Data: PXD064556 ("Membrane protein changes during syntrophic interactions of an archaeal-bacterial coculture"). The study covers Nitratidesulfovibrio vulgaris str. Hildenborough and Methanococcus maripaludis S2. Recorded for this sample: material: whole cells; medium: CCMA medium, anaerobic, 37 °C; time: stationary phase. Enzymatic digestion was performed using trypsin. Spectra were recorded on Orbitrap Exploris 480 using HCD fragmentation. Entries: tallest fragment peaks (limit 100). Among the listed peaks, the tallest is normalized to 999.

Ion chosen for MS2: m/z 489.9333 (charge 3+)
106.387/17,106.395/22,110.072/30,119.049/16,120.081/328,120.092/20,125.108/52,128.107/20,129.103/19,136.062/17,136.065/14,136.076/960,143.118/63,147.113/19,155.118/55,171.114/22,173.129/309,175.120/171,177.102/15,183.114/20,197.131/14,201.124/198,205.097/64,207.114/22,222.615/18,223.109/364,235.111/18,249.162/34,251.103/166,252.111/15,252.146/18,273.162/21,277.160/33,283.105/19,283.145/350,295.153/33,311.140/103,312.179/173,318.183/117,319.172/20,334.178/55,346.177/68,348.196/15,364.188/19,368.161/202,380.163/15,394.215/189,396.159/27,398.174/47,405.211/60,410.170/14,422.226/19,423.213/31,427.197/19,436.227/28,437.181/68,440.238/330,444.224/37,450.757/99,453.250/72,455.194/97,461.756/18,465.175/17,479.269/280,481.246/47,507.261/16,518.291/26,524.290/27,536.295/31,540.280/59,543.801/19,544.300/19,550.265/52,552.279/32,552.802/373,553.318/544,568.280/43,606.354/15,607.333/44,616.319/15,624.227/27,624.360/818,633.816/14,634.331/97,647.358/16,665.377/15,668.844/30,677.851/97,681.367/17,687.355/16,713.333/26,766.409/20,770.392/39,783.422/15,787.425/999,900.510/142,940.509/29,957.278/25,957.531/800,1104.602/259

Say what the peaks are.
{"175.120": "y1", "312.179": "y2", "440.238": "y3", "553.318": "y4", "624.360": "y5", "787.425": "y6", "394.215": "y6^2", "900.510": "y7", "450.757": "y7^2", "957.531": "y8", "479.269": "y8^2", "1104.602": "y9", "552.802": "y9^2", "634.331": "y10^2", "677.851": "y11^2", "201.124": "b2", "364.188": "b3", "568.280": "b5", "681.367": "b6", "295.153": "y2-NH3", "422.226": "y3-H2O", "423.213": "y3-NH3", "536.295": "y4-NH3", "607.333": "y5-NH3", "770.392": "y6-NH3", "940.509": "y8-NH3", "668.844": "y11-H2O^2", "183.114": "b2-H2O", "346.177": "b3-H2O", "550.265": "b5-H2O", "173.129": "a2", "540.280": "a5", "143.118": "internal GL-CO", "171.114": "internal GL", "177.102": "internal FG-CO", "205.097": "internal FG", "207.114": "internal YA-CO", "223.109": "internal SY-CO", "235.111": "internal YA", "251.103": "internal SY", "283.145": "internal YF-CO", "311.140": "internal YF", "318.183": "internal FGL", "334.178": "internal GLY", "348.196": "internal LYA", "368.161": "internal YFG", "380.163": "internal SYF-H2O", "398.174": "internal SYF", "455.194": "internal SYFG", "481.246": "internal YFGL", "110.072": "H immonium", "120.081": "F immonium", "136.076": "Y immonium"}

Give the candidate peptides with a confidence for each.
LSYFGLYALQHR, very strong, 99%

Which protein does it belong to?
Amidophosphoribosyltransferase (purF, Q72FQ2, Nitratidesulfovibrio vulgaris), residues 20 to 31.

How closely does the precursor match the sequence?
That is an error of +7.5 ppm, since the calculated m/z is 489.9296.